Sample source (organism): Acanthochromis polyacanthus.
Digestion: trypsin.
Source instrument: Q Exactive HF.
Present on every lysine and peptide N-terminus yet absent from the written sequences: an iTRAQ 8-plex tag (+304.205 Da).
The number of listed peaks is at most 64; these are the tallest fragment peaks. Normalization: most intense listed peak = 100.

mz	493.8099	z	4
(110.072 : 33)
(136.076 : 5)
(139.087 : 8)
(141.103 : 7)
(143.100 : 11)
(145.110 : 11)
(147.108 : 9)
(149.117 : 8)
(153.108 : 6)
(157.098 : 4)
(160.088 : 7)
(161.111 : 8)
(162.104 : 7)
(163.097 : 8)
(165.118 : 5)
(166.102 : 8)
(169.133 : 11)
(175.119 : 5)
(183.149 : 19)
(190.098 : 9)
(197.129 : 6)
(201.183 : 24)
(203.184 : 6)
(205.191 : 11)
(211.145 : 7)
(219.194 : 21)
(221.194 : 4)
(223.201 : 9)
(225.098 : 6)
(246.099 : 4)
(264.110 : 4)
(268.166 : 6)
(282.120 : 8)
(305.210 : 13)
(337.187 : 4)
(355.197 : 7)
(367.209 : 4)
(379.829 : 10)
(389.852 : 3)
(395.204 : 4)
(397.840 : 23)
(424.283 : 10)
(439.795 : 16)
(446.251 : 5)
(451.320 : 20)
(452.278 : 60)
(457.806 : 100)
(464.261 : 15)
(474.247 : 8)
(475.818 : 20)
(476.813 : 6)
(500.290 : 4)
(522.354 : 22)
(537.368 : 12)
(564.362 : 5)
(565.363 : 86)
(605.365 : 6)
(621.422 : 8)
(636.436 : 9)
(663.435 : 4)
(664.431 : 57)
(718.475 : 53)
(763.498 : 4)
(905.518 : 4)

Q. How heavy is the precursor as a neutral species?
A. With 1.00728 as the proton mass, (m/z − 1.00728) × 4 = 1971.210 Da.

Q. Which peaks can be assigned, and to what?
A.
- b2, 565.36
- b1, 452.28
- b3, 664.43
- y4, 718.48
- immonium H, 110.07
- y2, 522.35
- y1, 451.32
- int(PL-CO), 183.15
- cleaved tag, 305.21
- a2, 537.37
- int(VP-CO), 169.13
- a1, 424.28
- a3, 636.44
- int(GSH), 282.12
- y3, 621.42
- int(PLGS), 355.20
- int(PL), 211.15
- int(VP), 197.13
- int(PLG), 268.17
- y9++, 605.37
- int(SH), 225.10
- b4, 763.50
- int(GSH-H2O), 264.11
- int(LGSH), 395.20

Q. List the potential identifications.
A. FLVVPLGSHPVAK
Reliability: high, 99%

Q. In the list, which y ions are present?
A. y1, y2, y3, y4 and y9.